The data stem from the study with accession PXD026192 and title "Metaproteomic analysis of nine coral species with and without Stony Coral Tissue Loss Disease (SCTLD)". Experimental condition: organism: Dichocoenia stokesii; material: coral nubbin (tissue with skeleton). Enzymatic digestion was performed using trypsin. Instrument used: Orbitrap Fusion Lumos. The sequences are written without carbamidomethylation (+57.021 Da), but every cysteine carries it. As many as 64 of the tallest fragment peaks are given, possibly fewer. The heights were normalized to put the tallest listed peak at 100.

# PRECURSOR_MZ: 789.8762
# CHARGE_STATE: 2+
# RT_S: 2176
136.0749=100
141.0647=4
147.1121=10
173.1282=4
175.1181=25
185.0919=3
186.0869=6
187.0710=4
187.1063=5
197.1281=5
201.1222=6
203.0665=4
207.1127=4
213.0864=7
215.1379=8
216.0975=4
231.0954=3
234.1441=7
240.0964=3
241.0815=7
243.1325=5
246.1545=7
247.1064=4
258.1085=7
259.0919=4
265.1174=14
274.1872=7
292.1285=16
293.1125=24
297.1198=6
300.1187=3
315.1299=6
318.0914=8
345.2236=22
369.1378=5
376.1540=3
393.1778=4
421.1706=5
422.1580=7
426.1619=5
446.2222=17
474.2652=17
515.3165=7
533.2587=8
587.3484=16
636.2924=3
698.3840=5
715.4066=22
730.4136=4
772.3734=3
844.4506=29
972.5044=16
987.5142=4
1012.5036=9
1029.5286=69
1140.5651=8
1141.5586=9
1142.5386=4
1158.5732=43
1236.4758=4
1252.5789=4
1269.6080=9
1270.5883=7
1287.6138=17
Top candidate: GAYEEGQEQLEAVR 99%
Mods: none | Theoretical neutral mass: 1577.7322 Da | Precursor mass error: +3.6 ppm | Intensity explained: 78% | Bond coverage: 11 of 13
Fragment annotation: 136.07: Imm-Y, 175.12: y1, 186.09: internal GQ, 187.07: internal EG, 215.14: internal LE-CO, 231.10: internal EE-CO, 240.10: internal QE-H2O, 241.08: internal EE-H2O, 243.13: internal LE, 258.11: internal QE, 259.09: internal EE, 265.12: internal YE-CO, 274.19: y2, 292.13: b3, 293.11: internal YE, 297.12: internal EGQ-H2O, 315.13: internal EGQ, 345.22: y3, 393.18: a4, 421.17: b4, 422.16: internal YEE, 474.27: y4, 587.35: y5, 698.38: y6-NH3, 715.41: y6, 844.45: y7, 972.50: y8, 1012.50: y9-NH3, 1029.53: y9, 1140.57: y10-H2O, 1141.56: y10-H2O isotope, 1158.57: y10, 1269.61: y11-H2O, 1270.59: y11-NH3, 1287.61: y11